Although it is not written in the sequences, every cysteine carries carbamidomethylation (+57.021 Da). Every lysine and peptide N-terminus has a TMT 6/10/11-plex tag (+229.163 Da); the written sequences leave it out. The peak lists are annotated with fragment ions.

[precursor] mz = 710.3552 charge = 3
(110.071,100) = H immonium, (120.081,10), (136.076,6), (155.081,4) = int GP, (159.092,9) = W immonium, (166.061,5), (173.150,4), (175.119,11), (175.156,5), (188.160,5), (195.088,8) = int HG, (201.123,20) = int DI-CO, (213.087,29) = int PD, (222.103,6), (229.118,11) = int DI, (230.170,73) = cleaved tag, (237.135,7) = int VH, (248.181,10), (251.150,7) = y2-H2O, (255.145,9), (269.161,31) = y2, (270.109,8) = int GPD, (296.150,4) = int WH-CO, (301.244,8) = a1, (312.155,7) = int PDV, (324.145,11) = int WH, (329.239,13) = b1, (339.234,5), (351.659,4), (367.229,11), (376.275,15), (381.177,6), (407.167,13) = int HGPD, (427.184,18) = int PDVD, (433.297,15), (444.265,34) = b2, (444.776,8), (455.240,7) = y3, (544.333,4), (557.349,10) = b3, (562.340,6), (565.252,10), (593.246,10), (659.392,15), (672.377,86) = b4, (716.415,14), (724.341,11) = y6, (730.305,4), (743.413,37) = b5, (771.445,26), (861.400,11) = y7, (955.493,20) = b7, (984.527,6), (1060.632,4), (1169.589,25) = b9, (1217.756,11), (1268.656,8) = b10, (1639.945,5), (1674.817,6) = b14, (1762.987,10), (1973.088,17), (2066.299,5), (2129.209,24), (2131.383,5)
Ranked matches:
- VDIDAPDVDVHGPDWHL (99%)
Chemical formula: C93[13C]4H142N23[15N]O30 | Precursor mass error: +0.4 ppm | Explained intensity: 67% | Observed mass: 2128.044 Da

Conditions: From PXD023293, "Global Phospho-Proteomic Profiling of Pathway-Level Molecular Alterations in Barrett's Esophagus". This sample is of Homo sapiens origin. Recorded for this sample: material: esophageal biopsy; multiplexed: Barrett's esophagus, paired adjacent normal and non-Barrett's control biopsies. Protein digestion was performed with trypsin. MS instrument: Q Exactive HF-X. Where isotope peaks gave a fragment's charge, it was converted to its singly charged m/z.